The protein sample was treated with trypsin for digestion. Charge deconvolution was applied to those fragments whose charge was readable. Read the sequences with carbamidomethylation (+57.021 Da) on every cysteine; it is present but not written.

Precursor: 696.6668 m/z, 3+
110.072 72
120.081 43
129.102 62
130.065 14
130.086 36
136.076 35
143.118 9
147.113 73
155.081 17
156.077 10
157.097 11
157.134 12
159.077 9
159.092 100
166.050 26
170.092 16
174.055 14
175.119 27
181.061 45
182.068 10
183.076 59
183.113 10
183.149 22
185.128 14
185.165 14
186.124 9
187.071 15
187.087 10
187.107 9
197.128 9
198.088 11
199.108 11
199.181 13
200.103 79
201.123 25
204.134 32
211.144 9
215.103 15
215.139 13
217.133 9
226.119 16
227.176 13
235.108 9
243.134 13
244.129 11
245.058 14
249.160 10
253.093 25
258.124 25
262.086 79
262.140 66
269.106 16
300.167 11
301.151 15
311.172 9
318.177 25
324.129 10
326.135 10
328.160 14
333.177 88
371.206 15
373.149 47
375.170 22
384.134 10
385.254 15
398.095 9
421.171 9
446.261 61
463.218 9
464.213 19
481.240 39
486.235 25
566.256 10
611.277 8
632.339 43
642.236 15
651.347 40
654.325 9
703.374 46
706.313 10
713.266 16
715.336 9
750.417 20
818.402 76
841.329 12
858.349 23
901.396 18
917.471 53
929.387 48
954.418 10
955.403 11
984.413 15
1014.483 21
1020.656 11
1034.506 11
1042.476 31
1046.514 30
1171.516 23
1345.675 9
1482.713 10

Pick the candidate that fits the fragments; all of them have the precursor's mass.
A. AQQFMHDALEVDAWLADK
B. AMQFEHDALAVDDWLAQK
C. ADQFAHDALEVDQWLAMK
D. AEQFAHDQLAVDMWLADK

AQQFMHDALEVDAWLADK (A). Count the b and y ions that match: 17 for A, 1 for B, 2 for C and 5 for D.

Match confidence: 99%
Fragment annotation:
* 110.072 = imm(H)
* 120.081 = imm(F)
* 129.102 = y1-H2O
* 130.086 = y1-NH3
* 147.113 = y1
* 157.134 = AL-CO internal
* 159.077 = DA-CO internal
* 159.092 = imm(W)
* 183.076 = b2-NH3
* 185.128 = AL internal
* 187.071 = DA internal
* 187.107 = VD-CO internal
* 200.103 = b2
* 215.103 = VD internal
* 215.139 = LE-CO internal
* 243.134 = LE internal
* 244.129 = y2-H2O
* 253.093 = HD internal
* 258.124 = AW internal
* 262.140 = y2
* 269.106 = MH internal
* 300.167 = a3
* 324.129 = HDA internal
* 328.160 = b3
* 333.177 = y3
* 371.206 = AWL internal
* 373.149 = DAW internal
* 384.134 = MHD internal
* 421.171 = b7-NH3++
* 446.261 = y4
* 486.235 = DAWL internal
* 632.339 = y5
* 703.374 = y6
* 818.402 = y7
* 841.329 = b7-NH3
* 858.349 = b7
* 901.396 = a8
* 917.471 = y8
* 929.387 = b8
* 1014.483 = a9
* 1042.476 = b9
* 1046.514 = y9
* 1171.516 = b10
* 1345.675 = y12
* 1482.713 = y13